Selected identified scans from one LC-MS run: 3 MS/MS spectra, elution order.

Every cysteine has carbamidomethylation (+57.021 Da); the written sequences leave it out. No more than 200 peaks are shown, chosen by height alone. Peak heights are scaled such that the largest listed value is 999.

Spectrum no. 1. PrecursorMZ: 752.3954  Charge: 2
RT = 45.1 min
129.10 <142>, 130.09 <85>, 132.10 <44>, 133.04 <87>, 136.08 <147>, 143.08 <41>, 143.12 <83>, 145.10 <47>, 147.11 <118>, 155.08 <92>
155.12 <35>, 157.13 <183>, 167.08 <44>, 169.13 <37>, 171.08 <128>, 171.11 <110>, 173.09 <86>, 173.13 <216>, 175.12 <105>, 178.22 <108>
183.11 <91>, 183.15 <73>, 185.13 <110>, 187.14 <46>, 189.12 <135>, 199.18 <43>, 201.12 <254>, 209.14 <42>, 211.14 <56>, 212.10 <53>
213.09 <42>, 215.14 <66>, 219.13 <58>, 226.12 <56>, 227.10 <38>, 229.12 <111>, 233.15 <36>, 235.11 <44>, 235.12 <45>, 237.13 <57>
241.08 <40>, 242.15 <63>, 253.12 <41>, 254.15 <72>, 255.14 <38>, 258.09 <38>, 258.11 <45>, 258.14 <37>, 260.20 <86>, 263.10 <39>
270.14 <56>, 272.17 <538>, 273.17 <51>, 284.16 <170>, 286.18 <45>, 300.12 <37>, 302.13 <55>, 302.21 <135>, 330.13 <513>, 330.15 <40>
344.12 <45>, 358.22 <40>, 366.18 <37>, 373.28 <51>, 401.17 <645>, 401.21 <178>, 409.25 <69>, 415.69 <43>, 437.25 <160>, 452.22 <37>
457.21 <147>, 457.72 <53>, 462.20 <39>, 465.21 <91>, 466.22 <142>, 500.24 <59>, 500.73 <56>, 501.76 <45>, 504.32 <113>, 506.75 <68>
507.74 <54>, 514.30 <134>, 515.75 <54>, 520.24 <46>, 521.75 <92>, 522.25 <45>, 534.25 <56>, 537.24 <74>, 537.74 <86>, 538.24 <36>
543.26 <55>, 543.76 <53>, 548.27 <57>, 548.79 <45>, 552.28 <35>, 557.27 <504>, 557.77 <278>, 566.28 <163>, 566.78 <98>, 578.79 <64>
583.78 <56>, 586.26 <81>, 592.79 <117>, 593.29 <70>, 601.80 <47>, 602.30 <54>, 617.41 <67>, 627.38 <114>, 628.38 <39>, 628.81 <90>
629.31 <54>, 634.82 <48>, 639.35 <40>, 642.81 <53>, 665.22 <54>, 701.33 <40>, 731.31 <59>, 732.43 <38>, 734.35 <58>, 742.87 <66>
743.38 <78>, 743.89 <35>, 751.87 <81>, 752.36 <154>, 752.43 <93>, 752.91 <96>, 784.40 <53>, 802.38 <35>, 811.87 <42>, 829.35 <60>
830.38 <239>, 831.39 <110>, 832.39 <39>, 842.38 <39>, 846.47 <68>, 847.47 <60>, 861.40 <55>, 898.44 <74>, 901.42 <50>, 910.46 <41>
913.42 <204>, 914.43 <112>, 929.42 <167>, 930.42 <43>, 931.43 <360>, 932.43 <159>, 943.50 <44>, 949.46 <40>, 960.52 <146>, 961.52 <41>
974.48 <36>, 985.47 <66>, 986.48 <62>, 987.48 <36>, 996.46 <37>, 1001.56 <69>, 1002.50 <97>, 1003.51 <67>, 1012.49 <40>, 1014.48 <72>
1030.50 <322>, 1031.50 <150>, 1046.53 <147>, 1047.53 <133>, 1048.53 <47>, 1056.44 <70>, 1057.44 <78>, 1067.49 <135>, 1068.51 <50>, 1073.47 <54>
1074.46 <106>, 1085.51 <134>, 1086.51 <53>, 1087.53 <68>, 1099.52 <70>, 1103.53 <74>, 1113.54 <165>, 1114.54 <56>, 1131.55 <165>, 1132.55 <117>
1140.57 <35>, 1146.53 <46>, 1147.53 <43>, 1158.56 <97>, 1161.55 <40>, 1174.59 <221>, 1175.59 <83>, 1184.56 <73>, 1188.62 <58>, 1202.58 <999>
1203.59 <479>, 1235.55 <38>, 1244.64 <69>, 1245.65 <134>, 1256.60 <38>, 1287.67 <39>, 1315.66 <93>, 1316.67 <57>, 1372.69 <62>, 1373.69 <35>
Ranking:
- ALCDRDVTVTAIGI: 99%
Calculated mass: 1502.7763 Da; Matched intensity: 38%; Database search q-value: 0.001
Fragment ions:
132.10 → y1
133.04 → imm C(cam)
157.13 → a2
171.11 → y2-H2O
185.13 → b2
189.12 → y2
242.15 → internal AIG
286.18 → internal TAI
302.21 → y3
415.69 → b7++
457.21 → b8-H2O++
466.22 → b8++
506.75 → b9-H2O++
515.75 → b9++
557.27 → b10-H2O++
557.77 → b10-H2O++ isotope
566.28 → b10++
566.78 → b10++ isotope
592.79 → b11-H2O++
593.29 → b11-H2O++ isotope
601.80 → b11++
602.30 → b11++ isotope
731.31 → b6
743.38 → p-H2O++
743.89 → p-H2O++ isotope
830.38 → b7
831.39 → b7 isotope
832.39 → b7 2nd isotope
913.42 → b8-H2O
914.43 → b8-H2O isotope
931.43 → b8
932.43 → b8 isotope
1002.50 → a9
1003.51 → a9 isotope
1012.49 → b9-H2O
1030.50 → b9
1031.50 → b9 isotope
1113.54 → b10-H2O
1114.54 → b10-H2O isotope
1131.55 → b10
1132.55 → b10 isotope
1174.59 → a11
1175.59 → a11 isotope
1184.56 → b11-H2O
1202.58 → b11
1203.59 → b11 isotope
1287.67 → a12
1315.66 → b12
1316.67 → b12 isotope
1372.69 → b13
1373.69 → b13 isotope

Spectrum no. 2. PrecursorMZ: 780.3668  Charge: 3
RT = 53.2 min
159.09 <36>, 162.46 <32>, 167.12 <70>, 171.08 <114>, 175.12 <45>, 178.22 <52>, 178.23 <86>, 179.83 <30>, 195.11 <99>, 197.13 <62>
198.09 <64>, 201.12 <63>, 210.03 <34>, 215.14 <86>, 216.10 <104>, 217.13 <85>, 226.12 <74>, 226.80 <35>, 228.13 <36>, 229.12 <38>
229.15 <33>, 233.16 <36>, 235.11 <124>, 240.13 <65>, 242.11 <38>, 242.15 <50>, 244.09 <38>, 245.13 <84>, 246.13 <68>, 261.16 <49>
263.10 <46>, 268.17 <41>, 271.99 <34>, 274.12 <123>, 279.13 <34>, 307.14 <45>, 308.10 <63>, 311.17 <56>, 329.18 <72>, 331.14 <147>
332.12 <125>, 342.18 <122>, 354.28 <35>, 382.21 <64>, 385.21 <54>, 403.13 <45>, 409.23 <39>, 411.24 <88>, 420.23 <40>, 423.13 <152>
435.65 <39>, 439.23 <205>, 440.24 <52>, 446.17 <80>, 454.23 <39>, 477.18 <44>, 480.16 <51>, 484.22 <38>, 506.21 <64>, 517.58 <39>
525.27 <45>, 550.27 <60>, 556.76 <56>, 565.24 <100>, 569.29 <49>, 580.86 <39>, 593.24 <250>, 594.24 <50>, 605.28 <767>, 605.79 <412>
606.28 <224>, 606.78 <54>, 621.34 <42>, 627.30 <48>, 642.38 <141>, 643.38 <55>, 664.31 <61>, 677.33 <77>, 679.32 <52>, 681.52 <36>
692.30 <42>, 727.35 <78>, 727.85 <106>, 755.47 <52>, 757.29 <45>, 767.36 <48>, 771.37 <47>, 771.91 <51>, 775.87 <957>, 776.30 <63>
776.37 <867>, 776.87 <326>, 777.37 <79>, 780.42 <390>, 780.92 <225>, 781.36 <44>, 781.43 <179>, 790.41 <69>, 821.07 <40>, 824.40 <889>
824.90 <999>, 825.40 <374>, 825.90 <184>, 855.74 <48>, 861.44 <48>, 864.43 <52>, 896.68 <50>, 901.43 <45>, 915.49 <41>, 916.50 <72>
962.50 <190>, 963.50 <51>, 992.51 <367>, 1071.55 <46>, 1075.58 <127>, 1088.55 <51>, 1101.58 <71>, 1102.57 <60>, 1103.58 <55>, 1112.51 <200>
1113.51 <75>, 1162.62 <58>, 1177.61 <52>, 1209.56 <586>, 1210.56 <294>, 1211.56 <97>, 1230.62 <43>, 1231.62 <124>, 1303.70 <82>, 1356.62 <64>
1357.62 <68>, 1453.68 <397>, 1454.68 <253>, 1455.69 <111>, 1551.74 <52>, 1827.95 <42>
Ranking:
- DFCLGVPPPFPPIQGCMHGGR: 98%
Calculated mass: 2338.0809 Da; Matched intensity: 65%; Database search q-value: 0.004
Fragment ions:
167.12 → internal PP-CO
175.12 → y1
195.11 → internal PP
197.13 → internal VP
217.13 → internal PF-CO
235.11 → a2
242.15 → internal IQ
245.13 → internal PF
246.13 → internal CL-CO
263.10 → b2
274.12 → internal CL
279.13 → y5++
308.10 → internal FC
331.14 → internal CLG
342.18 → internal PPF
423.13 → b3
439.23 → internal PPPF
440.24 → internal PPPF isotope
556.76 → y10++
565.24 → a5
593.24 → b5
594.24 → b5 isotope
605.28 → y11++
605.79 → y11++ isotope
606.28 → y11++ 2nd isotope
606.78 → y11++ 3rd isotope
664.31 → a6
692.30 → b6
727.35 → y13++
727.85 → y13++ isotope
757.29 → y7-NH3
767.36 → y14-NH3++
775.87 → y14++
776.37 → y14++ isotope
776.87 → y14++ 2nd isotope
777.37 → y14++ 3rd isotope
824.40 → y15++
824.90 → y15++ isotope
825.40 → y15++ 2nd isotope
825.90 → y15++ 3rd isotope
1112.51 → y10
1113.51 → y10 isotope
1209.56 → y11
1210.56 → y11 isotope
1211.56 → y11 2nd isotope
1356.62 → y12
1357.62 → y12 isotope
1453.68 → y13
1454.68 → y13 isotope
1455.69 → y13 2nd isotope

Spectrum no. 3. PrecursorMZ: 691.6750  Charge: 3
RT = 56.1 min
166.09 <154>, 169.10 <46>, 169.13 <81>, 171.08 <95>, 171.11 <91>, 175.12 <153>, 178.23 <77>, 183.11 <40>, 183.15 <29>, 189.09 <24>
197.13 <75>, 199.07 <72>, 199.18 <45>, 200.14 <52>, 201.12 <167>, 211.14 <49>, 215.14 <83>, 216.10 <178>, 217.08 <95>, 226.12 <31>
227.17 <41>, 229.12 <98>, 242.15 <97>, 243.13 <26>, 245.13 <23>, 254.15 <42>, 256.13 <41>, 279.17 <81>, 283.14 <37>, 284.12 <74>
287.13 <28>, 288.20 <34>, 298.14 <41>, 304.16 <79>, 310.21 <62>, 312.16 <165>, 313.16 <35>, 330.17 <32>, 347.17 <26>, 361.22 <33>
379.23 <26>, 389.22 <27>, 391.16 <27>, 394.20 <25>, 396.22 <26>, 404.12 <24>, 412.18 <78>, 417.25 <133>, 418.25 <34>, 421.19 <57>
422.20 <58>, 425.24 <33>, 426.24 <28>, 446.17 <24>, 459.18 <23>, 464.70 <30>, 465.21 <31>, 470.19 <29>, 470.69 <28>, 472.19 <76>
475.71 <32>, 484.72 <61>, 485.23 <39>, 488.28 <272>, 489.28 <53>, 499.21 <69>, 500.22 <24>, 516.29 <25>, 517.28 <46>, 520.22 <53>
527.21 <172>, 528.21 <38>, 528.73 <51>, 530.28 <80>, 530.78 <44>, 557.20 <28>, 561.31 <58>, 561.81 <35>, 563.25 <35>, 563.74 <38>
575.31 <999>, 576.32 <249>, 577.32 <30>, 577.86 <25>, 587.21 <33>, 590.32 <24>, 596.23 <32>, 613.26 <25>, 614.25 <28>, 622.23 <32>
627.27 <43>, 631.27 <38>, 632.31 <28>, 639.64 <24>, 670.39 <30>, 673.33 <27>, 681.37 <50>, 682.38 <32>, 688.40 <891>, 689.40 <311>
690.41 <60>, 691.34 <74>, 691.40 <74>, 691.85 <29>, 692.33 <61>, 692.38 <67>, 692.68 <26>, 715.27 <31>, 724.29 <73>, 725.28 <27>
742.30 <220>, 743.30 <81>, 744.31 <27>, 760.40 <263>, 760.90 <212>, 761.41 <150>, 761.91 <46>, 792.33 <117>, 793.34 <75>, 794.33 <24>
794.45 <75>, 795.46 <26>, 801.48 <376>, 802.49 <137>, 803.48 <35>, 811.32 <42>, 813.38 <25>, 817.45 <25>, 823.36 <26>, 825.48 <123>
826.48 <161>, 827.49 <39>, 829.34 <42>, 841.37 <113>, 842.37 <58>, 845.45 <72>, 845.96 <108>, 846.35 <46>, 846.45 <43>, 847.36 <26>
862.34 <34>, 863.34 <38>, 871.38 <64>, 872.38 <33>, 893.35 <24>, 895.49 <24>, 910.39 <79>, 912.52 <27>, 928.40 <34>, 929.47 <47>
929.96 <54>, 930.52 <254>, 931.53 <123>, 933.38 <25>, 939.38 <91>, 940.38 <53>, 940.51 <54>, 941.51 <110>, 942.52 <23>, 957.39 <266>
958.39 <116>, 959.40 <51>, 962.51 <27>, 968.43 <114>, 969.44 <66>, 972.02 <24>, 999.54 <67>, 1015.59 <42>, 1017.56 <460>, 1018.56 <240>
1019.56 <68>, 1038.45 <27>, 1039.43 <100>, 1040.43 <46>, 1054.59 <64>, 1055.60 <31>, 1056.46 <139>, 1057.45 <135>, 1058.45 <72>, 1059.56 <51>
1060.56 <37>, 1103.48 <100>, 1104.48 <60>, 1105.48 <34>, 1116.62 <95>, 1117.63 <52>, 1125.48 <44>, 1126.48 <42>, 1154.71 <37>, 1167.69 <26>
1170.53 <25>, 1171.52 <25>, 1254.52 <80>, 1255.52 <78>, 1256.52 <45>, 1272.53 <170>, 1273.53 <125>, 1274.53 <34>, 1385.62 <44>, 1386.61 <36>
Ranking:
- SGAPGEQDSQVSEILSALER: 99%
Calculated mass: 2072.0022 Da; Matched intensity: 58%; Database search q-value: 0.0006
Fragment ions:
169.10 → internal AP
175.12 → y1
183.11 → internal LS-H2O
189.09 → internal SE-CO
199.07 → internal SE-H2O
199.18 → internal IL-CO
201.12 → internal LS
215.14 → internal EI-CO
216.10 → b3
217.08 → internal SE
226.12 → internal GAP
227.17 → internal IL
243.13 → internal EI
283.14 → internal GAPG
284.12 → internal PGE
287.13 → y2-NH3
304.16 → y2
312.16 → internal SEI-H2O
313.16 → internal SEI-H2O isotope
330.17 → internal SEI
412.18 → internal PGEQ
417.25 → y3
418.25 → y3 isotope
459.18 → internal QDSQ
488.28 → y4
489.28 → y4 isotope
499.21 → b6
500.22 → b6 isotope
527.21 → internal PGEQD
528.21 → internal PGEQD isotope
575.31 → y5
576.32 → y5 isotope
577.32 → y5 2nd isotope
627.27 → b7
670.39 → y6-H2O
688.40 → y6
689.40 → y6 isotope
690.41 → y6 2nd isotope
724.29 → b8-H2O
725.28 → b8-NH3
742.30 → b8
743.30 → b8 isotope
744.31 → b8 2nd isotope
801.48 → y7
802.49 → y7 isotope
803.48 → y7 2nd isotope
811.32 → b9-H2O
829.34 → b9
912.52 → y8-H2O
929.47 → y17++
929.96 → y17++ isotope
930.52 → y8
931.53 → y8 isotope
939.38 → b10-H2O
940.38 → b10-H2O isotope
957.39 → b10
958.39 → b10 isotope
959.40 → b10 2nd isotope
999.54 → y9-H2O
1017.56 → y9
1018.56 → y9 isotope
1019.56 → y9 2nd isotope
1038.45 → b11-H2O
1039.43 → b11-NH3
1040.43 → b11-NH3 isotope
1056.46 → b11
1116.62 → y10
1117.63 → y10 isotope
1125.48 → b12-H2O
1126.48 → b12-H2O isotope
1254.52 → b13-H2O
1255.52 → b13-H2O isotope
1256.52 → b13-H2O 2nd isotope
1272.53 → b13
1273.53 → b13 isotope
1274.53 → b13 2nd isotope
1385.62 → b14
1386.61 → b14 isotope

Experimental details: Species: Homo sapiens. The study characterizes the extracellular matrix of primary liver cancers (hepatocellular carcinoma and cholangiocarcinoma) by decellularizing tumor and adjacent liver tissue and profiling the matrix proteome, alongside mechanical testing. Tumor and adjacent non-tumor matrix scaffolds from patients were analyzed by label-free proteomics, some with repeat injections. Digestion of the proteins employed trypsin. Spectra were recorded on Orbitrap Fusion Lumos using HCD fragmentation.